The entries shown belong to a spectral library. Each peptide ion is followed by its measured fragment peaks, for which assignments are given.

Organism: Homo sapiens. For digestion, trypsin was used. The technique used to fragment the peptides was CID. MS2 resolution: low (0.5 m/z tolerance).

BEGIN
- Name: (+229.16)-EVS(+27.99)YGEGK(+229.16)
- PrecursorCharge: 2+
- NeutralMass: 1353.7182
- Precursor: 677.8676
m/z          INTENSITY    Ion
230.25       9
359.26       13           b1 or y1-NH3
433.35       25           y2
458.30       9            b2
573.40       6            b3
599.12       4
600.45       6
614.44       9
619.37       9            y4
645.71       23
646.44       14
654.19       4
655.04       100
656.71       6
657.66       5
659.48       4
660.39       7
662.82       4
665.80       4
668.96       14           parent-H2O 2+
736.37       4            b4
782.33       7            y5
793.43       5            b5
879.48       5            y6-H2O
897.41       10           y6
898.44       5            y6 isotope
922.42       20           b6
923.44       7            b6 isotope
924.37       4
950.48       4
996.51       14           y7
997.43       8            y7 isotope
1125.54      6
1151.48      4
1196.58      10
1197.56      25
1198.55      16
1199.59      16
1200.55      12
1201.58      5
END
Certainty: probable, 90%